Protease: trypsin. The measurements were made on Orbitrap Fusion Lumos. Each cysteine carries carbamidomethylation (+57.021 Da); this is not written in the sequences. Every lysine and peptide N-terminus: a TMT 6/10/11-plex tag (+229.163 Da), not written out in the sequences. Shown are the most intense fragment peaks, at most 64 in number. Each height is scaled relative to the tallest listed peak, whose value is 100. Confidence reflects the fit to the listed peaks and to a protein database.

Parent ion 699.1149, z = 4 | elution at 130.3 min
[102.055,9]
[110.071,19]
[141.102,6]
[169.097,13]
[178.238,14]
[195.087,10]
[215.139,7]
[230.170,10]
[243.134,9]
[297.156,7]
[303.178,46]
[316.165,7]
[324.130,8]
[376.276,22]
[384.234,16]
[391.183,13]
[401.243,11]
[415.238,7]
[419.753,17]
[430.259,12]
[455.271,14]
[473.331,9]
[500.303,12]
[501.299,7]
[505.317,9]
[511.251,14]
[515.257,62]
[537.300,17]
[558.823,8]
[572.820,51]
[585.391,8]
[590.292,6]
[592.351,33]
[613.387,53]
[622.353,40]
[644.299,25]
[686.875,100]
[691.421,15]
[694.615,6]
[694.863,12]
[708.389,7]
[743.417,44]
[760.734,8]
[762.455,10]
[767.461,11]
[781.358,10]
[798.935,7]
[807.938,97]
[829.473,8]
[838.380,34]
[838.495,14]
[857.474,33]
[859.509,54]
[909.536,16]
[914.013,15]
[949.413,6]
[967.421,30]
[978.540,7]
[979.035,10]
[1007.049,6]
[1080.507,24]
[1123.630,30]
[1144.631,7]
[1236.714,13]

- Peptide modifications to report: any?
  No reportable modification.

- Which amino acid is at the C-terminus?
  That is arginine (R).

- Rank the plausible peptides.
  RDVQTPFAVELEVLEGHEPDAGR
ID confidence: 0.99

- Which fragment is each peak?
  102.055 -> E immonium | 110.071 -> H immonium | 195.087 -> internal-GH | 215.139 -> internal-EL-CO | 230.170 -> cleaved tag | 243.134 -> internal-EL | 303.178 -> y_3 | 316.165 -> internal-PFA | 324.130 -> internal-EGH | 391.183 -> y_7^2 | 415.238 -> b_5^2 | 501.299 -> b_2 | 515.257 -> y_5 | 537.300 -> b_7^2 | 572.820 -> b_8^2 | 590.292 -> y_11^2 | 622.353 -> b_9^2 | 644.299 -> y_6 | 686.875 -> b_10^2 | 694.615 -> precursor-H2O^4 | 694.863 -> precursor-NH3^4 | 743.417 -> b_11^2 | 781.358 -> y_7 | 798.935 -> b_12-H2O^2 | 807.938 -> b_12^2 | 829.473 -> b_5 | 838.380 -> y_8 | 857.474 -> b_13^2 | 914.013 -> b_14^2 | 949.413 -> y_9-H2O | 967.421 -> y_9 | 978.540 -> b_15^2 | 979.035 -> b_15^2 13C | 1007.049 -> b_16^2 | 1080.507 -> y_10 | 1144.631 -> b_8
Apparently also in the isolation window: GVNLPGAAVDLPAVSEK (3+, m/z 699.08): 376.276 -> y_1 | 500.303 -> b_3 | 505.317 -> y_2 | 592.351 -> y_3 | 613.387 -> b_4 | 691.421 -> y_4 | 762.455 -> y_5 | 767.461 -> b_6 | 838.495 -> b_7 | 859.509 -> y_6 | 909.536 -> b_8 | 1123.630 -> b_10 | 1236.714 -> b_11